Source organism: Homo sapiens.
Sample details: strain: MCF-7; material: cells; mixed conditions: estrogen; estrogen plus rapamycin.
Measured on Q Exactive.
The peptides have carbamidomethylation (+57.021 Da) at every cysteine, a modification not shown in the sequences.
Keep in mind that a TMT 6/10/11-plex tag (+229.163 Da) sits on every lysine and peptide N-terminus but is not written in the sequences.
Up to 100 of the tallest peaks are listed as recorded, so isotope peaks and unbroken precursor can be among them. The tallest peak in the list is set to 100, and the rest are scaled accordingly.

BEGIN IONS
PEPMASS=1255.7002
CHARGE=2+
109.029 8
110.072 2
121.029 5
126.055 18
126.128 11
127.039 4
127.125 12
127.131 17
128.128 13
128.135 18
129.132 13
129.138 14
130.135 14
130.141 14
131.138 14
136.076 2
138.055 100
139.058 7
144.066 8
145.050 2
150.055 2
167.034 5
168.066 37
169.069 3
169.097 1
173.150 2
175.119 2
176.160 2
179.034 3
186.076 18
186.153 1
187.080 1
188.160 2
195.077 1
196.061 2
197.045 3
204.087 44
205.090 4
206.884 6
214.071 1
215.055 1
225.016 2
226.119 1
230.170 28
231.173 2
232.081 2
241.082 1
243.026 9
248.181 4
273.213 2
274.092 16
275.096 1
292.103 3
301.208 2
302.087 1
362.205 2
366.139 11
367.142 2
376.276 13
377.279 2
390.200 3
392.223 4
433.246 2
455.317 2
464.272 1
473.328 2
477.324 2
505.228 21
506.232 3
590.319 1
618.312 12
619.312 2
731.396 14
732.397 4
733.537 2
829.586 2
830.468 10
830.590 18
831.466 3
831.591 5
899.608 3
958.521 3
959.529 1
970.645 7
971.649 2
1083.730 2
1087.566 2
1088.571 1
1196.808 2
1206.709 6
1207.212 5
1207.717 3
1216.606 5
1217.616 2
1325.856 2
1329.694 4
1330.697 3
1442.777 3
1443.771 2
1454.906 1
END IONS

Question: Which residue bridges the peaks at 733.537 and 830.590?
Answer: The separation is 97.053, consistent with proline (P) at residue mass 97.053.

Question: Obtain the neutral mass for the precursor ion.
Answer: A neutral mass of 2509.386 Da follows from (m/z − 1.00728) × 2.

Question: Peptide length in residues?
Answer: It has 15 residues.

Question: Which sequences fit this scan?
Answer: CDILVQEELLAS[Phospho]PKK, 99%

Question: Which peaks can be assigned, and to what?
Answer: 230.170 is intact tag | 505.228 is b2 | 128.135 is tag reporter | 830.590 is y3 | 127.131 is tag reporter | 129.138 is tag reporter | 130.141 is tag reporter | 131.138 is tag reporter | 731.396 is b4 | 130.135 is tag reporter | 129.132 is tag reporter | 128.128 is tag reporter | 376.276 is y1 | 127.125 is tag reporter | 618.312 is b3 | 126.128 is tag reporter | 830.468 is b5 | 970.645 is y5-H3PO4 | 1206.709 is p-H3PO4^2 | 831.591 is y3 13C | 1216.606 is b8 | 1207.212 is p-H3PO4^2 13C | 1329.694 is b9 | 732.397 is b4 13C | 390.200 is b1 | 958.521 is b6 | 1442.777 is b10 | 1207.717 is p-H3PO4^2 13C2 | 899.608 is y4-H3PO4 | 506.232 is b2 13C | 1330.697 is b9 13C | 831.466 is b5 13C | 1087.566 is b7 | 377.279 is y1 13C | 1217.616 is b8 13C | 1325.856 is y8-H3PO4 | 362.205 is a1 | 1196.808 is y7-H3PO4 | 231.173 is intact tag 13C | 971.649 is y5-H3PO4 13C | 1443.771 is b10 13C | 1083.730 is y6-H3PO4 | 619.312 is b3 13C | 733.537 is y2 | 1454.906 is y9-H3PO4 | 590.319 is a3 | 959.529 is b6 13C | 1088.571 is b7 13C

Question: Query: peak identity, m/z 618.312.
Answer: m/z 618.312 represents b3, namely the first 3 residues (CDI), charge 1+.

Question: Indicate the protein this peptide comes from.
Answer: Chromosome alignment-maintaining phosphoprotein 1 (CHAMP1, Q96JM3), residues 592 to 606.

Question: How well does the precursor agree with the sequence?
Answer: m/z calculated: 1255.6991. Resulting error: +0.9 ppm.

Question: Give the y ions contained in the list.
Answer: y1, y2 and y3.